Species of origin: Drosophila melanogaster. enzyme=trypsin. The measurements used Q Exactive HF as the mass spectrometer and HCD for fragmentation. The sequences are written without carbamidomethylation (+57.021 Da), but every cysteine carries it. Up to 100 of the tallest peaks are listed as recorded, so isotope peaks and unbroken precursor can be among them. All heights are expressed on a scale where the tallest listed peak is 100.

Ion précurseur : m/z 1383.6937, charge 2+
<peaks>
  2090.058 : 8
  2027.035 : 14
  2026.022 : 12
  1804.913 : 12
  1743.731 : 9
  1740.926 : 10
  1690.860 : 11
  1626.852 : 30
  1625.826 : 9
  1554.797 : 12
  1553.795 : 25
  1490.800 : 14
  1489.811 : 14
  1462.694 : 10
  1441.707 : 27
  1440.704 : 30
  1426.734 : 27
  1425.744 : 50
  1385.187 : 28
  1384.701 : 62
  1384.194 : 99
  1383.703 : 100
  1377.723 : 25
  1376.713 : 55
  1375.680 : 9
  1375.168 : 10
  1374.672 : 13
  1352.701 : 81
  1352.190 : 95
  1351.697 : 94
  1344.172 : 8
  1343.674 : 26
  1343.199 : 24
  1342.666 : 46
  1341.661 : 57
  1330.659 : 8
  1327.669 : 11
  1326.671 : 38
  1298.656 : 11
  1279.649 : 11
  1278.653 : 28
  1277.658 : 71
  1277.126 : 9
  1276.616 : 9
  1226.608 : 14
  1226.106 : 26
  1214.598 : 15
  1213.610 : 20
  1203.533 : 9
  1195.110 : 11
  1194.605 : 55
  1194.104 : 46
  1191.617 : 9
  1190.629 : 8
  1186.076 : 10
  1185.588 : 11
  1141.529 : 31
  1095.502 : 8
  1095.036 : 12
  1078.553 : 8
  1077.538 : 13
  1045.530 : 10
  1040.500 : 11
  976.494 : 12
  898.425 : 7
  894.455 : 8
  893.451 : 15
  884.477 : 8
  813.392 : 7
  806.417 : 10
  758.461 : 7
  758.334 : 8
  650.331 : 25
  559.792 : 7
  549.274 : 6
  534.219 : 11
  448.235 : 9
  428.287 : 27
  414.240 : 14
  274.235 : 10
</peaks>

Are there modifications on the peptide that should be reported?
Yes. To be listed: oxidation on M17.

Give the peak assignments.
448.235 y3 | 534.219 int. PTYGD | 549.274 y4 | 650.331 y5 | 806.417 y7 | 893.451 y8 | 894.455 y8 iso1 | 976.494 y9-CH4SO | 1040.500 y9 | 1045.530 y19²⁺ | 1077.538 y10-CH4SO | 1141.529 y10 | 1185.588 a11 | 1190.629 y11-CH4SO | 1194.104 y22-CH4SO²⁺ | 1194.605 y22-CH4SO²⁺ iso1 | 1195.110 y22-CH4SO²⁺ iso2 | 1213.610 b11 | 1226.106 y22²⁺ | 1226.608 y22²⁺ iso1 | 1276.616 y23²⁺ | 1277.126 y23²⁺ iso1 | 1277.658 y12-CH4SO | 1278.653 y12-CH4SO iso1 | 1279.649 y12-CH4SO iso2 | 1326.671 b12 | 1327.669 b12 iso1 | 1341.661 y12 | 1342.666 y12 iso1 | 1343.674 y12 iso2 | 1351.697 prec-CH4SO²⁺ | 1352.190 prec-CH4SO²⁺ iso1 | 1352.701 prec-CH4SO²⁺ iso2 | 1374.672 prec-H2O²⁺ | 1375.168 prec-H2O²⁺ iso1 | 1375.680 prec-H2O²⁺ iso2 | 1376.713 y13-CH4SO | 1377.723 y13-CH4SO iso1 | 1383.703 prec²⁺ | 1384.194 prec²⁺ iso1 | 1384.701 prec²⁺ iso2 | 1425.744 b13 | 1440.704 y13 | 1441.707 y13 iso1 | 1489.811 y14-CH4SO | 1553.795 y14 | 1554.797 y14 iso1 | 1625.826 b15 | 1690.860 y15 | 1804.913 y16 | 2090.058 y19

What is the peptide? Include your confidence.
LTTPTYGDLNHLVSLTM(ox)SGVTTCLR
Posterior probability: 99%